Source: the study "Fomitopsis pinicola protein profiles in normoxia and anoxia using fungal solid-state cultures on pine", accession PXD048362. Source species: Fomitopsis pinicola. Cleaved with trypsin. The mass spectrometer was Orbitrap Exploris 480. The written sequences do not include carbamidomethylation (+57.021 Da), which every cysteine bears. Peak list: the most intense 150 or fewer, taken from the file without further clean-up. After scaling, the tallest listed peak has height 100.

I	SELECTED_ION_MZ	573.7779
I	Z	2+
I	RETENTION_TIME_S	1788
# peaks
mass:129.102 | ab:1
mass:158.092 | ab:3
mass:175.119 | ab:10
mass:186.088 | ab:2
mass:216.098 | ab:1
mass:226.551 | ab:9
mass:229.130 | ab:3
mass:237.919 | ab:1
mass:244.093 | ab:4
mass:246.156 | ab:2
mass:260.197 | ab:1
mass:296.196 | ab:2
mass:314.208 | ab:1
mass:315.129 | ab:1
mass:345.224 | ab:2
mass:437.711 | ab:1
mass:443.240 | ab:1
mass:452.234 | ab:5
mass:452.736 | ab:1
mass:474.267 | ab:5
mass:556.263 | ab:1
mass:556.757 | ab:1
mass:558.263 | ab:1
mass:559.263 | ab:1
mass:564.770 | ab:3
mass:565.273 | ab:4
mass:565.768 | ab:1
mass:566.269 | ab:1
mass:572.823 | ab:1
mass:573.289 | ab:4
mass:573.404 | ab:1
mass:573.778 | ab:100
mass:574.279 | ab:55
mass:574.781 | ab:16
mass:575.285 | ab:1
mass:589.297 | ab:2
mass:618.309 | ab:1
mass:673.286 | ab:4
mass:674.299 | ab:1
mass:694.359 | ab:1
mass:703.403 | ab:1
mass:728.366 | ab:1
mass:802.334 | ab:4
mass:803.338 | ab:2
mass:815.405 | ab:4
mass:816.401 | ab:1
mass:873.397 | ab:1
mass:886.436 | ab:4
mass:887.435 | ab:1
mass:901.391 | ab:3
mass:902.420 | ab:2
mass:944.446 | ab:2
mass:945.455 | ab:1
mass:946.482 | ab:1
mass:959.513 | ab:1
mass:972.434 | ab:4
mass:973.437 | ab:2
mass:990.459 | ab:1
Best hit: GGEASRDEVAR, probability 99%
Elemental formula: C44H75N17O19
Monoisotopic mass: 1145.5425 Da
Error: -1.1 ppm
Intensity explained: 86%
Cleavages seen: 7 of 10
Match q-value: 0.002
Source protein: Alcohol dehydrogenase iron-type/glycerol dehydrogenase GldA domain-containing protein (FOMPIDRAFT_1024639, S8FJF4)
Peptide ends: one end was not made by the enzyme
Order taken from the database: G1-E3, S5-R6
Peaks accounted for: 158.092: y1-17, 175.119: y1, 216.098: a3, 229.130: y2-17, 244.093: b3, 246.156: y2, 315.129: b4, 345.224: y3, 452.234: y8(2+), 452.736: y8(2+) 13C, 474.267: y4, 558.263: b6, 564.770: precursor-18(2+), 565.273: precursor-18(2+) 13C, 573.778: precursor(2+), 574.279: precursor(2+) 13C, 574.781: precursor(2+) 13C2, 575.285: precursor(2+) 13C3, 589.297: y5, 673.286: b7, 728.366: y6-17, 802.334: b8, 803.338: b8 13C, 815.405: y7-17, 816.401: y7-17 13C, 886.436: y8-17, 887.435: y8-17 13C, 901.391: b9, 944.446: a10, 945.455: a10 13C, 972.434: b10, 973.437: b10 13C